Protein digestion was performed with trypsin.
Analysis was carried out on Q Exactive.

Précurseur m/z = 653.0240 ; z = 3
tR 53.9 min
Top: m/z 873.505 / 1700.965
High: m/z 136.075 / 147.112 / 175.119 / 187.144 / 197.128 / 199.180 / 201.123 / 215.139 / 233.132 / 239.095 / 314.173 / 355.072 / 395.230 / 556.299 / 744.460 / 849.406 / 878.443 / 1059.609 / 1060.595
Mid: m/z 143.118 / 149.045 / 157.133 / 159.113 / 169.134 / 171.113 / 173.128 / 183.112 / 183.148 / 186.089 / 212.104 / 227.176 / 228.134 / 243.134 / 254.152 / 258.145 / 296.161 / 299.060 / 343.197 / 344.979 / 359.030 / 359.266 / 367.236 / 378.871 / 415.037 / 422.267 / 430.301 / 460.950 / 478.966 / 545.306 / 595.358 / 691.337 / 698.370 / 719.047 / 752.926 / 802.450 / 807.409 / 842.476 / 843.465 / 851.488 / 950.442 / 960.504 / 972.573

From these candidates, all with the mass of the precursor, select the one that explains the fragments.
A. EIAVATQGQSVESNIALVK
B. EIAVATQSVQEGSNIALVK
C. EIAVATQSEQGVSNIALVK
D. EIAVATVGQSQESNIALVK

Result: A, EIAVATQGQSVESNIALVK. Looking at matched b and y ions, we get 9 for A, 6 for B, 7 for C and 7 for D.

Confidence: 0.99
Identified fragments: 873.505 = y8+; 215.139 = a2+; 1059.609 = y10+; 147.112 = y1+; 744.460 = y7+; 395.230 = b4-H2O+; 314.173 = b3+; 430.301 = y4+; 972.573 = y9+; 359.266 = y3+; 243.134 = b2+; 296.161 = b3-H2O+; 343.197 = internal-AVAT